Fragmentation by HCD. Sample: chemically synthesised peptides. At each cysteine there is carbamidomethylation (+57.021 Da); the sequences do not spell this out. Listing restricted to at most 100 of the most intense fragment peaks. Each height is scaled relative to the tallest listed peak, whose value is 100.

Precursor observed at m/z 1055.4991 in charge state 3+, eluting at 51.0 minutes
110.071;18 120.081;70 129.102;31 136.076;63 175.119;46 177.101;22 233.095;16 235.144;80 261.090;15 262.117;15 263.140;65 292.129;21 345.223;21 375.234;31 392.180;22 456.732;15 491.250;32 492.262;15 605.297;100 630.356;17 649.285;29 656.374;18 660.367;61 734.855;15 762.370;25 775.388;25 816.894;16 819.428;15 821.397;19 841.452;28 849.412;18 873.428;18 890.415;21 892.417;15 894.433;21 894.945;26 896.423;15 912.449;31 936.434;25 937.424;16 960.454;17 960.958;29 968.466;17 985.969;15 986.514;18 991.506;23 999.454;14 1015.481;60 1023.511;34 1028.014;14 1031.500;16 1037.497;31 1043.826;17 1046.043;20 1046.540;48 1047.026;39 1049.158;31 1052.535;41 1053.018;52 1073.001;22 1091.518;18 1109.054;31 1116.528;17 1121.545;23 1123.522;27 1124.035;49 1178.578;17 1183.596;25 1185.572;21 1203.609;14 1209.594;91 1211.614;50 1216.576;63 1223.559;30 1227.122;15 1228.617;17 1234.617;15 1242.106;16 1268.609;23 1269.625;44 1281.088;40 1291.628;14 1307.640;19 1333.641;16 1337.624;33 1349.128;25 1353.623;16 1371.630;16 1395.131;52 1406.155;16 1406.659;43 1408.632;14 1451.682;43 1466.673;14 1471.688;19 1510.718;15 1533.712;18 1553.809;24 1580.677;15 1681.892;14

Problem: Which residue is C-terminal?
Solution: Arginine [R].

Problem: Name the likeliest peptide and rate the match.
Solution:
* VYLDLEWTDYRLSWDPAEHDGIDSLR - 90%

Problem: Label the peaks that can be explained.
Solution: {"605.297": "y11²⁺", "1209.594": "y11", "235.144": "a2", "263.140": "b2", "136.076": "imm. Y", "1216.576": "y20²⁺", "660.367": "y6", "1015.481": "y17²⁺", "1395.131": "y23²⁺", "175.119": "y1", "1451.682": "y24²⁺", "1281.088": "y21²⁺", "1337.624": "y22²⁺", "491.250": "b4", "375.234": "y3", "912.449": "y8", "1123.522": "y19²⁺", "775.388": "y7", "392.180": "int YLD", "1073.001": "y18²⁺", "894.433": "y8-H2O", "110.071": "imm. H", "1580.677": "y14-NH3", "1510.718": "y13", "456.732": "y8²⁺"}

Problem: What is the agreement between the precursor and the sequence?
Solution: -4.2 ppm, based on a calculated m/z of 1055.5035.

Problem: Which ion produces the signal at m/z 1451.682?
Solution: m/z 1451.682 corresponds to y24²⁺, i.e. the last 24 residues (LDLEWTDYRLSWDPAEHDGIDSLR), charge 2+.

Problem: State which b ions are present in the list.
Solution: b2 and b4.

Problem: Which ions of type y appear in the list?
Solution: y1, y3, y6, y7, y8, y11, y13, y17, y18, y19, y20, y21, y22, y23 and y24.